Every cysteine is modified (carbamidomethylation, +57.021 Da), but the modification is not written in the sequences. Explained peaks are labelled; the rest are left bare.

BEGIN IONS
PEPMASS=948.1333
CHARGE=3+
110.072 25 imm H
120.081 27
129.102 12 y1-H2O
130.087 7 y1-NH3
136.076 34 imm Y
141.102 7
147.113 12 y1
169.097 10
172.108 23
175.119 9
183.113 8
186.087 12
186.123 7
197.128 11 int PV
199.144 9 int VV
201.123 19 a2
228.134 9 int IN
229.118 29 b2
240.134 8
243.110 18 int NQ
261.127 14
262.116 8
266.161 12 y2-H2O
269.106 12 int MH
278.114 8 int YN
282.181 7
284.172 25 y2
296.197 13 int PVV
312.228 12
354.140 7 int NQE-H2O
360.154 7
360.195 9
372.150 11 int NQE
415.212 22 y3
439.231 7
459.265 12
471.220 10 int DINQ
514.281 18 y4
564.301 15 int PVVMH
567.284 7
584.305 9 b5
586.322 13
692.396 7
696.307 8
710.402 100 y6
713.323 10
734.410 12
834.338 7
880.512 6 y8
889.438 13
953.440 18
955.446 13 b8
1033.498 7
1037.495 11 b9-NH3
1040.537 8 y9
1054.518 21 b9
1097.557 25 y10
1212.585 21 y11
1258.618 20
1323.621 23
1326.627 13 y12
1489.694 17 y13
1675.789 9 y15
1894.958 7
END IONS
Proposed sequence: IDINQEQNVISVYNN[Deamidated]GCGIPVVMHK
Confidence: 0.98
Modifications: deamidation on N15
Calculated monoisotopic mass: 2841.3789 Da
Mass error: -0.3 ppm
Bonds covered: 16 of 24
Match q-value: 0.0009
Taxon: Spodoptera frugiperda
Measured neutral mass: 2841.378 Da

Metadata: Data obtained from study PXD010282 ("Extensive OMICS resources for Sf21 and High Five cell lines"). Organisms in this study: Spodoptera frugiperda and Trichoplusia ni. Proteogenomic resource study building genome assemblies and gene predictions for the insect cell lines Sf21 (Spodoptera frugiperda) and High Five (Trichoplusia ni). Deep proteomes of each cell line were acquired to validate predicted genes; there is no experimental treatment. Conditions of this sample: strain: Sf21; material: cells; extract: tryptic peptides, high pH reversed-phase prefractionated; method: MaxQuant Andromeda peak list, HCD FTMS. The proteins had been digested by trypsin. Fragment peaks have been charge-reduced to 1+ wherever their charge could be determined.